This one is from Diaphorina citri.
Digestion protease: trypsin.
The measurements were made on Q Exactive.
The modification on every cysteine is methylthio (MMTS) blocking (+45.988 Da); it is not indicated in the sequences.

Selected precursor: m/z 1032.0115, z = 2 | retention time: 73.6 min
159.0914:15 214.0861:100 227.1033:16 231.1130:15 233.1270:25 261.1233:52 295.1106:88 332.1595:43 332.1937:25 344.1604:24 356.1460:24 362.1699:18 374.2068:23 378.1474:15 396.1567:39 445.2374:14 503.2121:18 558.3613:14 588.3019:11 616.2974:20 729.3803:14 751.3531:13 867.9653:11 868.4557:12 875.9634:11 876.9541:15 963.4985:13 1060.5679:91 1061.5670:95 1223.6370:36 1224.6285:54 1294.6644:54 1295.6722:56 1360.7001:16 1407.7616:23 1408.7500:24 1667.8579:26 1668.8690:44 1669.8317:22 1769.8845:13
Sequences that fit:
  FM[+15.9949]TPYIAYPEEFLINAK, probability 99%
Mods: oxidation on M2
Molecular formula: C99H143N19O27S
Precursor mass error: -1.8 ppm
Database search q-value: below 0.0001
Species: Diaphorina citri
Measured neutral mass: 2062.008 Da
Order taken from the database: F1-M2, P4-Y5, E10-F12, N15-K17
Interpreted peaks: 231.1130 = b2-CH4SO | 295.1106 = b2 | 332.1595 = b3-CH4SO | 332.1937 = y3 | 344.1604 = internal TPY-H2O | 356.1460 = internal PEE | 362.1699 = internal TPY | 374.2068 = internal PYI | 378.1474 = b3-H2O | 396.1567 = b3 | 503.2121 = internal PEEF | 558.3613 = y5 | 616.2974 = internal PEEFL | 729.3803 = internal PEEFLI | 751.3531 = b6-H2O | 875.9634 = y15-H2O(2+) | 963.4985 = y8 | 1060.5679 = y9 | 1061.5670 = y9 13C | 1223.6370 = y10 | 1294.6644 = y11 | 1295.6722 = y11 13C | 1407.7616 = y12 | 1667.8579 = y14 | 1668.8690 = y14 13C